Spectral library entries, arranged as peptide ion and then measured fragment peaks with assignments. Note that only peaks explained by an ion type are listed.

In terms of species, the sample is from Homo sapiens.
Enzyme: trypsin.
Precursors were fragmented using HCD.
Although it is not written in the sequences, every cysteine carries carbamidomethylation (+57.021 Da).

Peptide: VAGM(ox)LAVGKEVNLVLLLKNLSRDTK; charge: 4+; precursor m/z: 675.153
843.497 → 100 = y_23+++ M+1
866.842 → 59 = y_24+++
843.162 → 55 = y_23+++
1021.117 → 48 = y_18++ M+1
143.119 → 45 = a_2
1020.622 → 32 = y_18++
171.114 → 30 = b_2
833.451 → 29 = y_7
248.162 → 26 = y_2
737.782 → 25 = y_20+++ M+1
1070.153 → 21 = y_19++
129.103 → 21 = y_1-H2O
775.143 → 20 = y_21+++
961.546 → 18 = y_8
928.057 → 17 = y_16++
1106.174 → 16 = y_20++ M+1
700.439 → 16 = y_12++
814.003 → 16 = y_14++
228.135 → 15 = b_3
737.451 → 15 = y_20+++
650.903 → 14 = y_11++
713.771 → 13 = y_19+++
681.081 → 12 = y_18+++ M+1
389.186 → 12 = int(AGM(ox)L)
276.103 → 12 = int(AGM(ox))
1074.632 → 12 = y_9
205.066 → 12 = int(GM(ox))
1105.677 → 10 = y_20++
375.171 → 9 = b_4
1300.798 → 9 = y_11
863.543 → 9 = y_15++
594.365 → 9 = y_10++
488.255 → 9 = b_5
186.124 → 8 = int(GK)
1012.105 → 8 = y_18-NH3++
680.748 → 8 = y_18+++
495.295 → 8 = b_6-CH4SO
318.151 → 8 = int(GM(ox)L)
1187.722 → 8 = y_10
559.297 → 7 = b_6
1162.217 → 7 = y_21++
481.279 → 7 = y_8++
147.113 → 7 = y_1
606.328 → 7 = y_5
824.154 → 7 = y_22+++
Assignment confidence: 99%